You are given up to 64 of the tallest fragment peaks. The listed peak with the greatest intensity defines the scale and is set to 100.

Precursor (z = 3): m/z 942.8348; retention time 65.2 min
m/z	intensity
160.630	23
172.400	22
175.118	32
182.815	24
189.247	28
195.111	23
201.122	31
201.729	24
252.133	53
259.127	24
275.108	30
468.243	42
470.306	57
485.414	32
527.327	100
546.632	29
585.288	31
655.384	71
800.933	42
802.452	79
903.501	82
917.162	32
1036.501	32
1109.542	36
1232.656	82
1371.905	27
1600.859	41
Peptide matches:
1. VSIDAPTGDVATVPATVTDLTFQGPVVR (90%)
Calculated monoisotopic mass: 2825.4811 Da
Precursor error: +0.5 ppm
Share of listed intensity explained: 64%
Protein's organism: Mycolicibacterium smegmatis
Measured neutral mass: 2825.483 Da
Order not shown by the fragments: V1-V13, P14-V17, T18-L20, P25-V27
Peak annotations: 175.118 -> y1; 201.122 -> SI internal; 468.243 -> b5-H2O; 470.306 -> y4; 527.327 -> y5; 585.288 -> PATVTD internal; 655.384 -> y6; 800.933 -> y15(2+); 802.452 -> y7; 903.501 -> y8; 1109.542 -> b12-H2O; 1232.656 -> y11; 1600.859 -> y15

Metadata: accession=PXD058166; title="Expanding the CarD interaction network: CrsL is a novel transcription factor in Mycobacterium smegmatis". Organism(s): Mycolicibacterium smegmatis. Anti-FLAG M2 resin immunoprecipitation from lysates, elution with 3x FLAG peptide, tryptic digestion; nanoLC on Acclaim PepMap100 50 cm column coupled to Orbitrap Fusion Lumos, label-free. Experimental condition: material: cells; genotype: ApeB-FLAG; treatment: anhydrotetracycline induction; dose: 10 ng/mL anhydrotetracycline; time: stationary phase (24 h); medium: Middlebrook 7H9 with 0.2% glycerol and 0.05% Tween 80; extract: anti-FLAG immunoprecipitation eluate. Cleaved with trypsin. MS2 spectra: HCD, acquired on Orbitrap Fusion Lumos.